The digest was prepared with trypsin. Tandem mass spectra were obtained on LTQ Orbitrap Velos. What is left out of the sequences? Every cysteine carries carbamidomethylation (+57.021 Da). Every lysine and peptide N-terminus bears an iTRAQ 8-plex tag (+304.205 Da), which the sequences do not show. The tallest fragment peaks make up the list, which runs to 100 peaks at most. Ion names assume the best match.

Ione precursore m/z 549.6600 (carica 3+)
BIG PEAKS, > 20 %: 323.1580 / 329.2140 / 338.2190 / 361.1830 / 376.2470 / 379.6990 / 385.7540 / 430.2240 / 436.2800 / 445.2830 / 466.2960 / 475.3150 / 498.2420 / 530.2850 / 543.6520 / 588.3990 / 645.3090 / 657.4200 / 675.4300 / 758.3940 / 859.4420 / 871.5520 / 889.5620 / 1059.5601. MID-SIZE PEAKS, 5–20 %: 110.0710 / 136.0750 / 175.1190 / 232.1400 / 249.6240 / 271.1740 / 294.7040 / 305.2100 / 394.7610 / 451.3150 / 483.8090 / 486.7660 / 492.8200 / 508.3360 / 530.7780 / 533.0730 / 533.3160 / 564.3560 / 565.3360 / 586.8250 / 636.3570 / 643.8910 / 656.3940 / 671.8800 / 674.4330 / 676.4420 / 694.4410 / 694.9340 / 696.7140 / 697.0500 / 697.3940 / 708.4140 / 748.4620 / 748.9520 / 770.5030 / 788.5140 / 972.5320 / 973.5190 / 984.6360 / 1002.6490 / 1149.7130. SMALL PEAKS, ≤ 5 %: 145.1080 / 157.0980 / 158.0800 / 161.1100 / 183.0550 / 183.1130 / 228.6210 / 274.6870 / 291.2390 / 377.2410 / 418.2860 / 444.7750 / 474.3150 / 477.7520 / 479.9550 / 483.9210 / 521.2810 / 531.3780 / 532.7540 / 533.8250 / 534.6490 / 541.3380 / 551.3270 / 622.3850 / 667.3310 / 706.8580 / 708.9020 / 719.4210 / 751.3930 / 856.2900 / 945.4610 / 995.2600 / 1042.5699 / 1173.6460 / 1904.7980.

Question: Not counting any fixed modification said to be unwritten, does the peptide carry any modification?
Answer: None to report.

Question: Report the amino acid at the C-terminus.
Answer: Arginine [R].

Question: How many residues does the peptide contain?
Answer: Number of residues: 12.

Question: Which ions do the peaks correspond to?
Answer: 175.1190 [y1 +R], 232.1400 [y2 +G], 361.1830 [y3 +E], 498.2420 [y4 +H], 249.6240 [y4(2+)], 645.3090 [y5 +F], 323.1580 [y5(2+)], 758.3940 [y6 +L], 379.6990 [y6(2+)], 859.4420 [y7 +T], 430.2240 [y7(2+)], 972.5320 [y8 +L], 486.7660 [y8(2+)], 1059.5601 [y9 +S], 530.2850 [y9(2+)], 586.8250 [y10(2+) +I], 636.3570 [y11(2+) +V], 376.2470 [b1 +A], 475.3150 [b2 +V], 588.3990 [b3 +I], 675.4300 [b4 +S], 788.5140 [b5 +L], 889.5620 [b6 +T], 1002.6490 [b7 +L], 1149.7130 [b8 +F], 643.8910 [b9(2+) +H], 708.4140 [b10(2+) +E], 521.2810 [y9-H2O(2+)], 657.4200 [b4-H2O], 770.5030 [b5-H2O], 871.5520 [b6-H2O], 984.6360 [b7-H2O], 543.6520 [precursor-H2O(3+)], 110.0710 [H immonium], 305.2100 [whole tag]

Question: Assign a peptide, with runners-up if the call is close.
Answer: AVISLTLFHEGR (confidence 0.90)

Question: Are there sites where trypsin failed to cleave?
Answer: Count: 0.

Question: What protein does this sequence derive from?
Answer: Mitochondrial carrier (PTTT1_LOCUS53234, A0A8J9X8P5), residues 289 to 300.

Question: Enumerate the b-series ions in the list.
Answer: b1, b2, b3, b4, b5, b6, b7, b8, b9 and b10.

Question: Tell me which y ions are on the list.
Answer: y1, y2, y3, y4, y5, y6, y7, y8, y9, y10 and y11.